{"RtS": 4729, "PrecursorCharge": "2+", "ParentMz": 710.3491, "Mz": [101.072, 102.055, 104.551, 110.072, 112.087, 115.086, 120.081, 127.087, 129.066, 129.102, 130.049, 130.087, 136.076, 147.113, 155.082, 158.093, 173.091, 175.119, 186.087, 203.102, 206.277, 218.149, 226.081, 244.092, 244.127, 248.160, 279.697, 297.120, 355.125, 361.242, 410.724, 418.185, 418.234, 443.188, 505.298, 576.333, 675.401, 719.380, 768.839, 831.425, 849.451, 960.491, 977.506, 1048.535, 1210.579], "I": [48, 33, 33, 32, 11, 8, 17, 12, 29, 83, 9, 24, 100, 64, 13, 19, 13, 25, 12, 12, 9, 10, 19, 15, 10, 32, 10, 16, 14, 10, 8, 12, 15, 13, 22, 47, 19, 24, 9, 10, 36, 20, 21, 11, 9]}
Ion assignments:
147.113,y1
248.160,y2
361.242,y3
505.298,y5
576.333,y6
675.401,y7
849.451,y8
977.506,y9
1048.535,y10
129.066,b2
443.188,b5
129.102,y1-H2O
130.087,y1-NH3
831.425,y8-H2O
960.491,y9-NH3
355.125,b4-NH3
101.072,a2
158.093,int. NA-CO
186.087,int. NA
226.081,int. EN-H2O
244.092,int. EN
102.055,E immonium
Candidate sequences:
1) GAENAQC[Propionamide]VAGSITK (0.90)
PTMs: propionamide on C7 | Formula: C57H98N18O22S | Calculated mass: 1418.6824 Da | Mass error: +0.9 ppm | Matched intensity: 59% | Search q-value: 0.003 | Protein: Luciferase-like monooxygenase (L490_0392, A0ABR4R6R3) | Protein positions: 214-227 | Order not fixed by the main ion series: G1-A2, E3-N4, G10-S11

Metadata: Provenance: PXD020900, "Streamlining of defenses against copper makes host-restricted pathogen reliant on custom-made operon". The sample is from Bordetella bronchiseptica. Experimental condition: material: cells; medium: Stainer-Scholte medium. The digestion used trypsin. Data acquired on Q Exactive.